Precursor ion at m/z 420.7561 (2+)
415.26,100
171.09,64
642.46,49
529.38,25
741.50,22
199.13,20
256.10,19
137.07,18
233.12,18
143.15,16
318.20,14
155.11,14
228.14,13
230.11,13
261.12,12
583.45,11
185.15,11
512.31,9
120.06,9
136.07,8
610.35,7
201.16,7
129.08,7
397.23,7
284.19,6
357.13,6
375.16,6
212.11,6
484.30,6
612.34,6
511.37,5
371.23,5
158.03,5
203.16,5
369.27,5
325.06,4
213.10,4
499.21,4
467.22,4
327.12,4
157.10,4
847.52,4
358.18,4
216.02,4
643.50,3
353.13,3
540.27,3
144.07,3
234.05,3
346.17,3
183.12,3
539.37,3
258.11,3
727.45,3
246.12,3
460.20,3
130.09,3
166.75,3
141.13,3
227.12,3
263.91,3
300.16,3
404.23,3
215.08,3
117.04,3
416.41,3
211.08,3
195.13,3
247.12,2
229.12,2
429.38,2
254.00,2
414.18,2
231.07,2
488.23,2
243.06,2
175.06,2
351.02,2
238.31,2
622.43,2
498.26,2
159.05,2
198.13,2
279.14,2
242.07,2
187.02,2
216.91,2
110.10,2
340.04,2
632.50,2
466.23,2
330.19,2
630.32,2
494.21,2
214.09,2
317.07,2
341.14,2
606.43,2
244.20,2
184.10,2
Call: VASAPFLK[+8.0142], favoured, 75% / SLRLSHK, outside chance, 5%
More than one peptide fits the precursor and some of the fragments.
Measured neutral mass: 839.498 Da
Fragment ions, taking the likeliest candidate:
ion	m/z
imm. F	120.06
y(1)-H2O	137.07
a(2)	143.15
y(1)	155.11
b(2)	171.09
a(3)	230.11
b(3)	258.11
y(3)-H2O	397.23
y(3)	415.26
y(3) isotope	416.41
y(4)	512.31
y(5)	583.45
y(7)	741.50

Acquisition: Sample species: Homo sapiens. Sample conditions: strain: HEK293 Flp-In T-REx; material: whole cell lysate; medium: SILAC DMEM high glucose with 10% dialyzed FBS; time: 72 h after siRNA transfection; silac mix: TRABD siRNA versus non-targeting siRNA. Enzyme used for proteolysis: trypsin. The measurements used Orbitrap Ascend as the mass spectrometer and HCD for fragmentation. Fragment m/z values are accurate only to about 0.5.